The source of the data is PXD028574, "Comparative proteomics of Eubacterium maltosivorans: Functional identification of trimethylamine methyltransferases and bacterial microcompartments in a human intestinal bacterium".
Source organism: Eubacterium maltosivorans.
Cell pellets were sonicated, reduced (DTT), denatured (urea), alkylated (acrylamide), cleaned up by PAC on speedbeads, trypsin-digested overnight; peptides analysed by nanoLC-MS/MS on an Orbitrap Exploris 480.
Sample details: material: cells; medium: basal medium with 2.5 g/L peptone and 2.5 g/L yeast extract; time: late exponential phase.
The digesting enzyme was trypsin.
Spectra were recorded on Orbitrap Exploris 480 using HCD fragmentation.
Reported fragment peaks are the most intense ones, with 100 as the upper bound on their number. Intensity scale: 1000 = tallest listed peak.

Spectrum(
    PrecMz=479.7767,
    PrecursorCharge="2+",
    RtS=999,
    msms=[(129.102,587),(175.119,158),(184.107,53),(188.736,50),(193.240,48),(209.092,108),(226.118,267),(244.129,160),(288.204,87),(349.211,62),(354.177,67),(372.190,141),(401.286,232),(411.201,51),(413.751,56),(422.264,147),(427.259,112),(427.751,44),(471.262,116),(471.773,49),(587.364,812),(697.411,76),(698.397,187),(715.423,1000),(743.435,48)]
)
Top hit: DKQWIIR, 99%
Modified residues: none
Elemental formula: C44H71N13O11
Precursor error: -0.8 ppm
Explained intensity: 73%
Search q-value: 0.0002
Source protein: SigB/SigF/SigG family RNA polymerase sigma factor (CPZ25_016955, A0A4P9CE13)
Species: Eubacterium maltosivorans
Precursor neutral mass: 957.539 Da
Residues the ladder does not order: none
Assignments:
175.12 → y1 +R
288.20 → y2 +I
401.29 → y3 +I
587.36 → y4 +W
715.42 → y5 +Q
422.26 → y6^2 +K
244.13 → b2 +DK
372.19 → b3 +Q
698.40 → y5-NH3
413.75 → y6-NH3^2
226.12 → b2-H2O
354.18 → b3-H2O
471.26 → p-NH3^2